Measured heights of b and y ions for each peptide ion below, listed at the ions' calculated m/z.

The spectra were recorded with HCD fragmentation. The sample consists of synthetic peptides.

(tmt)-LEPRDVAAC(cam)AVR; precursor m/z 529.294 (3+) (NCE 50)
1) 175.12=100 <y1+>
2) 472.30=88 <b2+>
3) 343.25=69 <b1+>
4) 647.33=30 <y6+>
5) 420.74=29 <b5++>
6) 746.40=24 <y7+>
7) 576.29=20 <y5+>
8) 505.80=19 <b7++>
9) 861.42=18 <y8+>
10) 505.26=12 <y4+>
11) 345.22=11 <y3+>
12) 470.28=10 <b6++>
13) 557.79=10 <y10++>
14) 541.31=9 <b8++>
15) 274.19=8 <y2+>
16) 363.23=5 <b4++>
17) 569.35=4 <b3+>
18) 621.33=3 <b9++>
19) 509.27=2 <y9++>
20) 1010.58=2 <b7+>
21) 840.48=1 <b5+>
22) 939.55=1 <b6+>
23) 1081.62=1 <b8+>

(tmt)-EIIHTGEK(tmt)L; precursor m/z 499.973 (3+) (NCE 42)
1) 472.30=100 <b2+>
2) 585.38=74 <b3+>
3) 359.21=56 <b1+>
4) 675.42=26 <y4+>
5) 489.36=19 <y2+>
6) 776.47=19 <y5+>
7) 361.72=8 <b4++>
8) 618.40=7 <y3+>
9) 412.25=4 <b5++>
10) 722.44=3 <b4+>
11) 440.76=2 <b6++>
12) 457.27=2 <y6++>
13) 913.53=2 <y6+>

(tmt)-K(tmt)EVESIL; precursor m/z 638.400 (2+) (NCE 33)
1) 516.31=100 <b5++>
2) 572.85=70 <b6++>
3) 472.79=46 <b4++>
4) 245.19=4 <y2+>
5) 944.58=3 <b4+>
6) 1031.61=3 <b5+>
7) 132.10=2 <y1+>
8) 587.43=2 <b1+>
9) 716.47=2 <b2+>
10) 815.54=2 <b3+>